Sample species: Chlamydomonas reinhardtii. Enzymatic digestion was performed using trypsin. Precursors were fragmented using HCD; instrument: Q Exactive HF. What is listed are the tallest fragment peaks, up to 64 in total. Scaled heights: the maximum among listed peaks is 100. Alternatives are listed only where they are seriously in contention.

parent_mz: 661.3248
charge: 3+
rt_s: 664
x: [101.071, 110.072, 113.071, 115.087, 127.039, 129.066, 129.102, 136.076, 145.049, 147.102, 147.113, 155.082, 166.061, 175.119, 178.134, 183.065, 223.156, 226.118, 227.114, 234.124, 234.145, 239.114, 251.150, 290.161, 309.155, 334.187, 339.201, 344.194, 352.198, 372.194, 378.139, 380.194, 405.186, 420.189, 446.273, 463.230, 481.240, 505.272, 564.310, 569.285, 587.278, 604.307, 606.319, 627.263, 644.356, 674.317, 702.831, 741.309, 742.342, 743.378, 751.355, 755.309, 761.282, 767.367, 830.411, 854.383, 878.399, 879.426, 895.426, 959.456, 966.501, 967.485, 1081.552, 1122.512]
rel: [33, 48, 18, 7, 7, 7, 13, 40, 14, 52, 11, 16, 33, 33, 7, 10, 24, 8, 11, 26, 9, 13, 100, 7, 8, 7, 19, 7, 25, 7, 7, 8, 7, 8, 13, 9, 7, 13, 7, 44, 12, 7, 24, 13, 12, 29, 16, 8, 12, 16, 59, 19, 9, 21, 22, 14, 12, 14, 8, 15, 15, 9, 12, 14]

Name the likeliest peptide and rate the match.
LHTEPGPGAYESHTTTQR, high

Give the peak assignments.
101.071: imm. Q, 110.072: imm. H, 129.066: GA internal, 136.076: imm. Y, 155.082: PG internal, 175.119: y1, 223.156: a2, 226.118: PGA internal, 239.114: HT internal, 251.150: b2, 309.155: b6-H2O 2+, 334.187: b3-H2O, 352.198: b3, 372.194: y6 2+, 380.194: PGPGA internal, 463.230: b4-H2O, 481.240: b4, 505.272: y4, 606.319: y5, 674.317: y12 2+, 702.831: y13 2+, 743.378: y6, 751.355: y14 2+, 830.411: y7, 959.456: y8, 1122.512: y9